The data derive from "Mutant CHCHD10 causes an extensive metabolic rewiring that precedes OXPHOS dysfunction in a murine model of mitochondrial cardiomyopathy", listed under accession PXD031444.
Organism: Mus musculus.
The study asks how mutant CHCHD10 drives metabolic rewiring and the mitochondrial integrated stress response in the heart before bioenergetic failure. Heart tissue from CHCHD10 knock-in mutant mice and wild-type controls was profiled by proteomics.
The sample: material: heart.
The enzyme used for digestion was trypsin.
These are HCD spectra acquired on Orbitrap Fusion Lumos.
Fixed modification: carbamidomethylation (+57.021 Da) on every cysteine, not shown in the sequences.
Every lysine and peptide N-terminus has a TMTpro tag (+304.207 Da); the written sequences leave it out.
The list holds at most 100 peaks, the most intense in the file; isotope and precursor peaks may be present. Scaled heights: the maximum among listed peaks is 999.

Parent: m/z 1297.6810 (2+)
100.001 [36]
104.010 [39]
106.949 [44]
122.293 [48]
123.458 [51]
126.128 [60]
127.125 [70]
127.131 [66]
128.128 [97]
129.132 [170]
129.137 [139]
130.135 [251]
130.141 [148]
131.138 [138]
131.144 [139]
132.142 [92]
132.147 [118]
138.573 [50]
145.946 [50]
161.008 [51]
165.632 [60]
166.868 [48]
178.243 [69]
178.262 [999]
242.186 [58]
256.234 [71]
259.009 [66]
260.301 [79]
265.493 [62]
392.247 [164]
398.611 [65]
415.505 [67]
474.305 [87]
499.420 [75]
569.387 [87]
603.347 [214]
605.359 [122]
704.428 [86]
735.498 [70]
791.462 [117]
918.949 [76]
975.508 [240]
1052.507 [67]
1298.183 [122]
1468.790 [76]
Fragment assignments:
* 130.135 = tag reporter
* 975.508 = y9
* 603.347 = y5
* 129.132 = tag reporter
* 392.247 = b1
* 130.141 = tag reporter
* 129.137 = tag reporter
* 131.144 = tag reporter
* 131.138 = tag reporter
* 605.359 = b3
* 132.147 = tag reporter
* 791.462 = b5
* 128.128 = tag reporter
* 132.142 = tag reporter
* 474.305 = y4
* 704.428 = b4
* 127.125 = tag reporter
* 127.131 = tag reporter
* 126.128 = tag reporter
ID: SVNVSLTQEELDSGLDELSVR, probable
PTMs: only the fixed ones | Elemental formula: C103[13C]7H185N27[15N]2O42 | Precursor error: +2.6 ppm | Matched intensity: 49% | Backbone bonds with an ion: 7 of 20 | Protein match: PALM2-AKAP2 fusion protein (Pakap, O54931) | Position in protein: 678-698 | Taxon: Mus musculus | Residues whose order the peaks leave open: V2-N3, L6-D12, S13-D16, L18-R21